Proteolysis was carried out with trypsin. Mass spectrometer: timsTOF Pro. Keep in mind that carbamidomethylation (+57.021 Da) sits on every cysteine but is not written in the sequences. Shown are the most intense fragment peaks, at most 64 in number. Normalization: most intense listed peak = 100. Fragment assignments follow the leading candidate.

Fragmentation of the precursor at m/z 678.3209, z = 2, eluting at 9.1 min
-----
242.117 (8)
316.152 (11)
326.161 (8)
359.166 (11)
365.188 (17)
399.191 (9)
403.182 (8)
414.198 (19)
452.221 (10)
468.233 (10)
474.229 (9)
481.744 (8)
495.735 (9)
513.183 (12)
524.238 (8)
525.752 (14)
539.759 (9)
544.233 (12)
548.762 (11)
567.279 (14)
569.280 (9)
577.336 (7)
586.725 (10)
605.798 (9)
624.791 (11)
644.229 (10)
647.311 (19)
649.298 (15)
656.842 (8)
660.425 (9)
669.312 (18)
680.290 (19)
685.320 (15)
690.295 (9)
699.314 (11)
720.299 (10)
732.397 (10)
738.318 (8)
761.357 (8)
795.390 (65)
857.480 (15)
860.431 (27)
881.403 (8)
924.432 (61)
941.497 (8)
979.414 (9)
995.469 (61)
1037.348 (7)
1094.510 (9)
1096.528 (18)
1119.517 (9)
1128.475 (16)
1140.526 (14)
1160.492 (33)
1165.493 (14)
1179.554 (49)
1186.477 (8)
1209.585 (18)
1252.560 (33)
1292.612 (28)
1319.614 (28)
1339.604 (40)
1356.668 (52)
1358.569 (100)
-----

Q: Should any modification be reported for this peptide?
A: Yes. Mods: oxidation on M12.

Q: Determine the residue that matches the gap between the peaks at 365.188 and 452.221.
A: That is a gap of 87.033, so it matches serine (S) (residue mass 87.032).

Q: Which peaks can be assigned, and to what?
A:
365.188,y3
452.221,y4
795.390,y7
924.432,y8
995.469,y9
1096.528,y10
548.762,y10^2
690.295,b7
860.431,y8-64
539.759,y10-18^2
1179.554,y11-18
242.117,b3-18
414.198,b5-18
669.312,precursor-18^2
403.182,int TTAE

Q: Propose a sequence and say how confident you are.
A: ASTTAEETISAM(+15.99)K [99%]

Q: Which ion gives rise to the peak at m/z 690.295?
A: The signal at m/z 690.295 is annotated b7: the first 7 residues (ASTTAEE), charge 1+.